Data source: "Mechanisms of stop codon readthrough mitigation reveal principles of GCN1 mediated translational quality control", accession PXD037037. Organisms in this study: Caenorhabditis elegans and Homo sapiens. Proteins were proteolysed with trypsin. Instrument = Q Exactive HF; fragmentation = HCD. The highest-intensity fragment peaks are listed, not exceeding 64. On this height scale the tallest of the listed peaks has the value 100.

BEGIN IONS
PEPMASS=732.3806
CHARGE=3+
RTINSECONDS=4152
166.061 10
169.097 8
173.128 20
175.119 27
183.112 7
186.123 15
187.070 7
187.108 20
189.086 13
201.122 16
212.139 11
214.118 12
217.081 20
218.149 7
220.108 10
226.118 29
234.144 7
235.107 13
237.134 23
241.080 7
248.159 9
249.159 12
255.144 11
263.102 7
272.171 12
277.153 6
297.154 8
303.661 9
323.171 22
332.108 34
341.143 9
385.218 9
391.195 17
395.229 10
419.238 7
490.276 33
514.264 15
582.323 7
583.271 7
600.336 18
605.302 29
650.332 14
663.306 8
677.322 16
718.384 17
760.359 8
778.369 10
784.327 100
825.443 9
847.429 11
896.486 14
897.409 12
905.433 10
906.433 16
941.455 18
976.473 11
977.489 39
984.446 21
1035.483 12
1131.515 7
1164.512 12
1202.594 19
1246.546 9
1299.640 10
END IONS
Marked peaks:
* 248.159 = y2
* 395.229 = y3
* 977.489 = y8
* 1202.594 = y10
* 1299.640 = y11
* 650.332 = y11++
* 600.336 = b6
* 825.443 = b9
* 896.486 = b10
* 582.323 = b6-H2O
Candidate peptides: {"VK[Carboxymethyl]ATAAPAGAPPQPQDLEFTK": "long shot"}
Observed mass: 2194.120 Da